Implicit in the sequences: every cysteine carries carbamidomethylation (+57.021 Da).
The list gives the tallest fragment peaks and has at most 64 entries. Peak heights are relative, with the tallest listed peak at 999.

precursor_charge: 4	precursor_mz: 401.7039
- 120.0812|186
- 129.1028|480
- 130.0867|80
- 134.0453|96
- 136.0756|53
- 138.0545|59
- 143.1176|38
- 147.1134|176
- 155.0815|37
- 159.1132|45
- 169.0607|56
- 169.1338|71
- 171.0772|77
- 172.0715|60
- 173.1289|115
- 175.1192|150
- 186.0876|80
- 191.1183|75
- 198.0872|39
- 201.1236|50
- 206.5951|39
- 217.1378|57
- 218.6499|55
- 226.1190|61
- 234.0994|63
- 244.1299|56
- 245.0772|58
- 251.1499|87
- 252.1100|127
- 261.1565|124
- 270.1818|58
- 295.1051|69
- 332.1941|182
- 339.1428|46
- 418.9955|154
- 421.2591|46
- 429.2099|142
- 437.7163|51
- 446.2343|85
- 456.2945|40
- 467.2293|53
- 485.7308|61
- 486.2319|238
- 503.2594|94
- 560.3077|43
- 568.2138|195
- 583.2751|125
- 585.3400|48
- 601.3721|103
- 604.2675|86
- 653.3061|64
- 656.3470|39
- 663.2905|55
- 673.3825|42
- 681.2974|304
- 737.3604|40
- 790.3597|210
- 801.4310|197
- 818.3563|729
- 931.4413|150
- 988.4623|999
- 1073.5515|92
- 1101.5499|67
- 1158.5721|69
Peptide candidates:
1. GGHSGGDIHLGLGNANK (confidence 99%)
Modifications: none
Molecular formula: C66H106N24O23
Intensity explained: 67%
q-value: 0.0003
Neutral mass: 1602.786 Da
Assigned peaks: y1 +K = 147.1134, y2 +N = 261.1565, y3 +A = 332.1941, y4 +N = 446.2343, y5 +G = 503.2594, b3 +GGH = 252.1100, b4 +S = 339.1428, b7 +GGD = 568.2138, b8 +I = 681.2974, b9 +H = 818.3563, b10 +L = 931.4413, b11 +G = 988.4623, b12 +L = 1101.5499, b13 +G = 1158.5721, y1-H2O = 129.1028, y1-NH3 = 130.0867, y2-NH3 = 244.1299, y4-NH3 = 429.2099, y5-NH3 = 486.2319, b3-H2O = 234.0994, b8-H2O = 663.2905, b11-H2O++ = 485.7308, a8 = 653.3061, a9 = 790.3597, a12 = 1073.5515, int GN = 172.0715, int NA = 186.0876, int IH = 251.1499, int IHLG = 421.2591

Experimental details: The analysed material came from Enterobacter cloacae. Sample conditions: strain: ATCC 23355; material: cell lysate; extract: streptavidin enrichment of click-labelled proteins. Cleaved with trypsin. Run on Q Exactive Plus. The peak lists were processed by MaxQuant, which moves fragments of known charge to their 1+ m/z.